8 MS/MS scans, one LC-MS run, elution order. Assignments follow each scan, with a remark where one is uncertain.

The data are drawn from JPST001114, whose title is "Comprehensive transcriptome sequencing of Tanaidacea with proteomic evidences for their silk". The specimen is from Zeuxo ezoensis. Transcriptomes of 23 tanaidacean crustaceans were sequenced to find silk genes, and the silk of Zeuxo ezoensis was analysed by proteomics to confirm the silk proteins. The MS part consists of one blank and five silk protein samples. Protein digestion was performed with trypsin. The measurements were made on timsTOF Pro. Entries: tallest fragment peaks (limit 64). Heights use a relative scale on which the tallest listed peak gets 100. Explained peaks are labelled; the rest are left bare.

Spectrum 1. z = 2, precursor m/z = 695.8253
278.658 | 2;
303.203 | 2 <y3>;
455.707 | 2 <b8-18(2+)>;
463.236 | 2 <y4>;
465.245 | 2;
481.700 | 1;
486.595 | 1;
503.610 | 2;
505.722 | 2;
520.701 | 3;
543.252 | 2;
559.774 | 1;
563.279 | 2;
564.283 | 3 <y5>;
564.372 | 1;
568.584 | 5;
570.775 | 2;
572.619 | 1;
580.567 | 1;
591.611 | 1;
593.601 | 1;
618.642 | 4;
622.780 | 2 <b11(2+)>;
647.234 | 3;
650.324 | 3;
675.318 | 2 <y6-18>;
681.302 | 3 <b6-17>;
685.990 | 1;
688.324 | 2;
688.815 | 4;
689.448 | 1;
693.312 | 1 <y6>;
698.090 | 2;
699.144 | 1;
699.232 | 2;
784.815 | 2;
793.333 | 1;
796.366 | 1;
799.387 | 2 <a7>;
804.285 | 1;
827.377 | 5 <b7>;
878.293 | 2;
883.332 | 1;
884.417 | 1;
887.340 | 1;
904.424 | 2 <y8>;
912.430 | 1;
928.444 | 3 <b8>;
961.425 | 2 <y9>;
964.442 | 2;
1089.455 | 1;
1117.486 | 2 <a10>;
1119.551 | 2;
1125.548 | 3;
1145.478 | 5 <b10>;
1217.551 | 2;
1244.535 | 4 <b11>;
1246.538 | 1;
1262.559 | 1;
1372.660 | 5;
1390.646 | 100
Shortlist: {"C[+57.0215]LRGPNETC[+57.0215]GVK": "high, 99%"}
Elemental formula: C55H95N19O19S2; Calculated mass: 1389.6493 Da; Explained intensity: 19%

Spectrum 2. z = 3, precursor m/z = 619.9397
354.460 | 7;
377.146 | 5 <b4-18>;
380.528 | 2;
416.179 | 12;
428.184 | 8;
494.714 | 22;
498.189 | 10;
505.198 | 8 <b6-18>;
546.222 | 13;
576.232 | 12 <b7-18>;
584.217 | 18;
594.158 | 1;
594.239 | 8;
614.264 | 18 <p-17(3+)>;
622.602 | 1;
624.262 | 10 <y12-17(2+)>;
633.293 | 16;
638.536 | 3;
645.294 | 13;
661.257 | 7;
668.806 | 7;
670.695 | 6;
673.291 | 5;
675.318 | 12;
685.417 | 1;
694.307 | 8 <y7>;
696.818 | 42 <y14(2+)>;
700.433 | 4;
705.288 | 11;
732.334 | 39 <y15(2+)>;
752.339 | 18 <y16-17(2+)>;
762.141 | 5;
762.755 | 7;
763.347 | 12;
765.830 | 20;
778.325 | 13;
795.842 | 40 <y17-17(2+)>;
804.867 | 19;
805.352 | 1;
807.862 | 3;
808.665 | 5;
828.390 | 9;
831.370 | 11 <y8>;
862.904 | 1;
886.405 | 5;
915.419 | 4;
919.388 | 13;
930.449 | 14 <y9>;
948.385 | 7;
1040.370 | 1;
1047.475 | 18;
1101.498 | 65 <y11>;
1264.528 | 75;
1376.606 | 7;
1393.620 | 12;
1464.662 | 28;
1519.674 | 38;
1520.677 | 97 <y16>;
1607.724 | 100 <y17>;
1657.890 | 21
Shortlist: {"SYSGAGAYGNVHSNSGSRS": "fairly high, 90%"}
Elemental formula: C75H112N26O30; Calculated mass: 1856.8038 Da; Explained intensity: 49%

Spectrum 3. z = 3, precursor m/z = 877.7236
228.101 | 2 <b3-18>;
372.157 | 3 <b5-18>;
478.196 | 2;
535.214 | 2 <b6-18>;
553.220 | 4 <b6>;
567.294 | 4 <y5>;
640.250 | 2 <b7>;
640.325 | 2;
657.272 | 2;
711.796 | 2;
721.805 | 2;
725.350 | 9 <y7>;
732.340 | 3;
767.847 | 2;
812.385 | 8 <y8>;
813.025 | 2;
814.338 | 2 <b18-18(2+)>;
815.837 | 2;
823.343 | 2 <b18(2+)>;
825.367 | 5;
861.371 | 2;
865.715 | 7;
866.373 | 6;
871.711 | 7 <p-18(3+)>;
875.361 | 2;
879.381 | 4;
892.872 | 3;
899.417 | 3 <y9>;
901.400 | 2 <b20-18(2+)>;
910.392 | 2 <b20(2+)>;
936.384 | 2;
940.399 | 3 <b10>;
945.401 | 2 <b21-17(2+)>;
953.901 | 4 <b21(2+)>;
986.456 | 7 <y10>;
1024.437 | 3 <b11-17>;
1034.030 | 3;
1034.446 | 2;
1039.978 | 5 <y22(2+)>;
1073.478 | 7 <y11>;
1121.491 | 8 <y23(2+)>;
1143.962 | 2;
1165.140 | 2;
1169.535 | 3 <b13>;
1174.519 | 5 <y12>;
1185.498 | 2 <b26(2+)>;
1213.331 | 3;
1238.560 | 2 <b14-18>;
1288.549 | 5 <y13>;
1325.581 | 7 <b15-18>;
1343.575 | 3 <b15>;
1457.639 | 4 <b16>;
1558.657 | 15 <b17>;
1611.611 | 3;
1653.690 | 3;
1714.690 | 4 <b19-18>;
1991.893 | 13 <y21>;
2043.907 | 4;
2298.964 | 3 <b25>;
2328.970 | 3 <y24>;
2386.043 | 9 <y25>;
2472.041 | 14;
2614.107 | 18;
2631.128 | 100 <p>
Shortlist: {"SASGSYSGSRTGASSNTSSSSSAYAASR": "medium, 75%"}

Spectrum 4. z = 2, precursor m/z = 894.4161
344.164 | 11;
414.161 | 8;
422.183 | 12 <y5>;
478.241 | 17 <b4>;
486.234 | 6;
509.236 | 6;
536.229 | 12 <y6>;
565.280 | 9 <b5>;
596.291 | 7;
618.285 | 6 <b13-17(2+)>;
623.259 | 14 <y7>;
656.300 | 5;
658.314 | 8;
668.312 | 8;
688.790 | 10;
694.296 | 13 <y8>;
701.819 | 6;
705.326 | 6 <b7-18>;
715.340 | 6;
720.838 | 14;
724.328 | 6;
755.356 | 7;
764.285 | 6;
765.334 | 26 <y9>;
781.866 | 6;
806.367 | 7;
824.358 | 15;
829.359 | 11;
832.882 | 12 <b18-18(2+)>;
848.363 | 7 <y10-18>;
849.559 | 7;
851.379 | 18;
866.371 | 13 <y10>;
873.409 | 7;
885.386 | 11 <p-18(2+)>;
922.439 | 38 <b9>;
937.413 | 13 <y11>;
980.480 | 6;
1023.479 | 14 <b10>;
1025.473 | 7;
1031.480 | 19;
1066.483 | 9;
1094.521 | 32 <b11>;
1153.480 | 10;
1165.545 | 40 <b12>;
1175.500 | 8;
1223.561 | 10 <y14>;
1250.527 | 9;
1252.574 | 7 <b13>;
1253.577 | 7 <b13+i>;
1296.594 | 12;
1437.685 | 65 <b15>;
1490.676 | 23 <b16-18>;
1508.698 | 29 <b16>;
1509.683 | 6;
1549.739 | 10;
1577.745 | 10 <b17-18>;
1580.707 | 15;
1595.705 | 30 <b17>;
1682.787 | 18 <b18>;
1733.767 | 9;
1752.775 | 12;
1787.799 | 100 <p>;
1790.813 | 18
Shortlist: {"SRAYSASQATAASNAASSS": "high, 99%"}
Elemental formula: C70H114N24O31; Calculated mass: 1786.8082 Da; Explained intensity: 64%

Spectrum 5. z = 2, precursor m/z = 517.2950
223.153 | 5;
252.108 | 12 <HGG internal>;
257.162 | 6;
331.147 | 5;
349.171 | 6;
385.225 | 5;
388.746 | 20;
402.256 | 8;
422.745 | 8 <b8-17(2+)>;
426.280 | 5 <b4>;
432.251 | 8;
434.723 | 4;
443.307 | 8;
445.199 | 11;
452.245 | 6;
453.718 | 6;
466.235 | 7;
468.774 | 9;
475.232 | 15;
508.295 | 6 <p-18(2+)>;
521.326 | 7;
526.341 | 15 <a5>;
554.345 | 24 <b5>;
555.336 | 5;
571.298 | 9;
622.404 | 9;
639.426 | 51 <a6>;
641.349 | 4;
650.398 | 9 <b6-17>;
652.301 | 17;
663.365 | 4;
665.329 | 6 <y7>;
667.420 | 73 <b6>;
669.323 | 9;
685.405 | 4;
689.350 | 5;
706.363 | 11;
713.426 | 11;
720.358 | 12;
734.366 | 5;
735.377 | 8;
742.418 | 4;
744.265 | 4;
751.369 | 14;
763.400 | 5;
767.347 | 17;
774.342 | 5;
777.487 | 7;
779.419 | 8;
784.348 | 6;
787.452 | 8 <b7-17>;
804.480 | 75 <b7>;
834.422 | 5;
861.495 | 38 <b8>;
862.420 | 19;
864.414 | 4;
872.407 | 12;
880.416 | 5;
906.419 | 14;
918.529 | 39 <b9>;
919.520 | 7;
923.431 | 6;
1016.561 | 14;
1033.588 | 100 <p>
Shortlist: {"RVLGQLHGGP": "high, 99%"}
Elemental formula: C45H76N16O12; Calculated mass: 1032.5829 Da; Explained intensity: 54%

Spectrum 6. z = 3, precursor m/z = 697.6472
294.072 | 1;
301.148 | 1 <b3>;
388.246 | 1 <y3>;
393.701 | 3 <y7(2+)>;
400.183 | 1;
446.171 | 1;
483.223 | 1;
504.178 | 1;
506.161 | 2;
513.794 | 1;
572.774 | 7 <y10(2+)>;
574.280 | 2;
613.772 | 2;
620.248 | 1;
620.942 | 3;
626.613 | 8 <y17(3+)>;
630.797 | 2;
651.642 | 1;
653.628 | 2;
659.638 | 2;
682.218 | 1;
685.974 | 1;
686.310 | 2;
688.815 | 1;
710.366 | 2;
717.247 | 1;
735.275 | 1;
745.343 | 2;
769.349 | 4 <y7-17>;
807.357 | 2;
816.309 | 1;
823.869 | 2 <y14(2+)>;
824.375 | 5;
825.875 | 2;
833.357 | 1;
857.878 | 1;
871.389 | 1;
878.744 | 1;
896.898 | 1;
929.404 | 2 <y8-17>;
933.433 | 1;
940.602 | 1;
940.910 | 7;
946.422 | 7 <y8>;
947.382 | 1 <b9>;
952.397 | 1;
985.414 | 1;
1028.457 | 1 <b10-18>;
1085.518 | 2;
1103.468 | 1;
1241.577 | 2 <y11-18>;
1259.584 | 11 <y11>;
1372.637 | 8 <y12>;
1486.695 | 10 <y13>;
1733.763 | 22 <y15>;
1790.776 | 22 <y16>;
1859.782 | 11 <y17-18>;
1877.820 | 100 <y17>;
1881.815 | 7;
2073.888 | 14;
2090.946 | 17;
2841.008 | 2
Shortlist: {"[+57.0215]-GVSGSC[+57.0215]NIDVVC[+57.0215]PEGDGRR": "medium, 65%"}

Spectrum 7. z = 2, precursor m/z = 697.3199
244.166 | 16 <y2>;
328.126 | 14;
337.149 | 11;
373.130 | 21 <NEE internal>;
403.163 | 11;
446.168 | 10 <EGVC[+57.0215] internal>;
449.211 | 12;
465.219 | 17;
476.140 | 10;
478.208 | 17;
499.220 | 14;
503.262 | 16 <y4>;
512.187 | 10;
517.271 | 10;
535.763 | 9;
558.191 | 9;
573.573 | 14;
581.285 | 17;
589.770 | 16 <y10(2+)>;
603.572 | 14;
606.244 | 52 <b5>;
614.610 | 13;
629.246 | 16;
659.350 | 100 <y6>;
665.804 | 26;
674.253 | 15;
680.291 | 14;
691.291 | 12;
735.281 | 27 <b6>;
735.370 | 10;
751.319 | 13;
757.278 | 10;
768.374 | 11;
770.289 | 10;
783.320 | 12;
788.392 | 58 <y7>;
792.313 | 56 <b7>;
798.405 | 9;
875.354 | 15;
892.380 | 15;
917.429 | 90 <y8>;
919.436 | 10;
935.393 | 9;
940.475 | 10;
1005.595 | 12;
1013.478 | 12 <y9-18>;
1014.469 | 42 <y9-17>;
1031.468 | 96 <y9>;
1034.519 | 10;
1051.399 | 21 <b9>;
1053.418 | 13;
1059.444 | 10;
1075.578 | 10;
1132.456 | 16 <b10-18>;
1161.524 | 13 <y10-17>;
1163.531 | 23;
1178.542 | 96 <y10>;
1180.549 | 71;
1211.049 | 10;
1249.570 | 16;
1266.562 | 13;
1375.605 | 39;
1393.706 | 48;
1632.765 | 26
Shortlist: {"[+57.0215]-ASFNEEGVC[+57.0215]VPK": "medium, 70%"}

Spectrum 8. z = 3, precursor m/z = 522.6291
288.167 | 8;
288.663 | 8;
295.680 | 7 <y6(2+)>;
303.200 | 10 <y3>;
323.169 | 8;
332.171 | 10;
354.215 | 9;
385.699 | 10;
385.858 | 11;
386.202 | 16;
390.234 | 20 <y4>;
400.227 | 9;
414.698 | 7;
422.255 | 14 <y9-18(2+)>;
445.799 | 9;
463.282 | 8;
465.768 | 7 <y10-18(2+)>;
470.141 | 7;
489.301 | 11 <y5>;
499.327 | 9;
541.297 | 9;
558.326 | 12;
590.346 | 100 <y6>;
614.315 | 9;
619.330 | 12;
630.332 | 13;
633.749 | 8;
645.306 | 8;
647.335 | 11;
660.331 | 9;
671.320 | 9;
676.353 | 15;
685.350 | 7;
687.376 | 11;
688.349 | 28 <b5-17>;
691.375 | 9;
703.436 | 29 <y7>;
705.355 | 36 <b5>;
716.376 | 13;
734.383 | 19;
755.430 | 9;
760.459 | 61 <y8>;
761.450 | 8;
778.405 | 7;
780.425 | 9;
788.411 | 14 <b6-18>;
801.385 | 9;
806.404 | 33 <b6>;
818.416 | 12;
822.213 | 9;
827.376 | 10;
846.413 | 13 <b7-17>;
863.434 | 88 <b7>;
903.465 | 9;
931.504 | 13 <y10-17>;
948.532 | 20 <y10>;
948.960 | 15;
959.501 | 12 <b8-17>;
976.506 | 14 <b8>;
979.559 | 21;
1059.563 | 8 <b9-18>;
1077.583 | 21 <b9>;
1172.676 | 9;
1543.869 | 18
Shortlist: {"[+57.0215]-YRIQSTGITVSVGK": "low, 60%"}